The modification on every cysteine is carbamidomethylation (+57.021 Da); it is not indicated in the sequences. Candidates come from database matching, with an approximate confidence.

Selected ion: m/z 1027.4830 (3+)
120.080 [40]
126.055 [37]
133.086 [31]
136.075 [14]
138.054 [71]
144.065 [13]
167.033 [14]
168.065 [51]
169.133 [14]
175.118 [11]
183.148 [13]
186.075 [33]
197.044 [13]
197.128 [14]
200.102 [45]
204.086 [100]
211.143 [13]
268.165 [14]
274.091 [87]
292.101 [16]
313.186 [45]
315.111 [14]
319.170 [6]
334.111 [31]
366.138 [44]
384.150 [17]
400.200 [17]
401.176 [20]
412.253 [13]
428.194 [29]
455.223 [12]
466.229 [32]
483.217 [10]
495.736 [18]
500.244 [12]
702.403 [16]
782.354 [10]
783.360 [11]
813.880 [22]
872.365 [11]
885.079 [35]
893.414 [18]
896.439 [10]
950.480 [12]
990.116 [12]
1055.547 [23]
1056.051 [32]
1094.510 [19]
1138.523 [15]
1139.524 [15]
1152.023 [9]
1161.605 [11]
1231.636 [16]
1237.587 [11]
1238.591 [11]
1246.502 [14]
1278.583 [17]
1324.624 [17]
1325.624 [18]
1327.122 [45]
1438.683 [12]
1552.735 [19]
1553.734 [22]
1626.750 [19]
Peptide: LPGCPPGVDPMVSFPVALSCHCGPCQIK - 90%
Chemical formula: C133H210N36O38S5
Calculated mass: 3079.4210 Da
Error: +2.0 ppm
Explained intensity: 20%
Bonds covered: 8 of 27
Neutral mass: 3079.427 Da
Residues the ladder does not order: L1-P2, P6-V8, P10-F14, P15-L18, S19-K28
Peak assignments:
  120.080 imm. F
  183.148 a2
  211.143 b2
  268.165 b3
  400.200 a4
  428.194 b4
  813.880 y14++
  893.414 b9
  1094.510 y19++
  1152.023 y20++
  1246.502 y10
  1278.583 y23++
  1327.122 y24++
  1626.750 y14

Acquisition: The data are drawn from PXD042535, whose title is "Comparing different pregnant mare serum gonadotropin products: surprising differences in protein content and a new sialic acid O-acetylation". Material from Equus caballus was analysed. Sample details: material: pregnant mare serum gonadotropin product; product: company D. Proteins were subjected to digestion with trypsin. Run on Q Exactive.